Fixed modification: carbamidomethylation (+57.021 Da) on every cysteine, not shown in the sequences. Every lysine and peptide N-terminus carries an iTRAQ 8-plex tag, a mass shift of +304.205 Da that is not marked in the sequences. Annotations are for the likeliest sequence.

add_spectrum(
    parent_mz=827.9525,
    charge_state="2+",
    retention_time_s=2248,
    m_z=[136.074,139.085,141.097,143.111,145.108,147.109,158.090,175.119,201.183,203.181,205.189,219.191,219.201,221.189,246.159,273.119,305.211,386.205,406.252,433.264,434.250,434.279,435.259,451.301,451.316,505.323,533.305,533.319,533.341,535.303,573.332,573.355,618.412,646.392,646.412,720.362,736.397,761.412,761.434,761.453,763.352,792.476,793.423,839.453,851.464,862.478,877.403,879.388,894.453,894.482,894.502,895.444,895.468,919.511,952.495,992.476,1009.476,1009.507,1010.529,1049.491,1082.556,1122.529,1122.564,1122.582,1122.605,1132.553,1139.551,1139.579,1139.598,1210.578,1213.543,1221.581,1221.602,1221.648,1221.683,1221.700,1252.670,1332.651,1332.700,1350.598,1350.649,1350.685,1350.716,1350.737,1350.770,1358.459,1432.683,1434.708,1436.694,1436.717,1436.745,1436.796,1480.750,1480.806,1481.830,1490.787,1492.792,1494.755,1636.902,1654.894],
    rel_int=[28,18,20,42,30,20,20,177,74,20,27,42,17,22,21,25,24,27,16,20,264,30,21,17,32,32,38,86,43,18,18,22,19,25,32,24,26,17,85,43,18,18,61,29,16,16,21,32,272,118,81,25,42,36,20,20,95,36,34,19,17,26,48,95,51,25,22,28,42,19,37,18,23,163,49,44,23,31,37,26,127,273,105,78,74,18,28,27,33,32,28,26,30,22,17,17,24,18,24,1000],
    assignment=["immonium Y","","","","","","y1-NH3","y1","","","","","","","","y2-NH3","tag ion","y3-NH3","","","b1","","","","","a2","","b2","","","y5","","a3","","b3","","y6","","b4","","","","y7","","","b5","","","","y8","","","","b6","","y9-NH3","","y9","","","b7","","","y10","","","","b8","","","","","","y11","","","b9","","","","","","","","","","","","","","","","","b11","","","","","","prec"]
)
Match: EVIDTGYGILDR (99%)
Formula: C66[13C]7H119N18[15N]O24; Calculated mass: 1653.8881 Da; Error: +1.4 ppm; Bond coverage: 10 of 11; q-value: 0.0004; Precursor neutral mass: 1653.890 Da

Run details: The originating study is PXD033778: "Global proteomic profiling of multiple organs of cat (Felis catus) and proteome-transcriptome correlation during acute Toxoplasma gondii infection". Organism: Felis catus. Experimental condition: time: 7 days post-infection. The proteins had been digested by trypsin. Tandem mass spectra were obtained on TripleTOF 5600.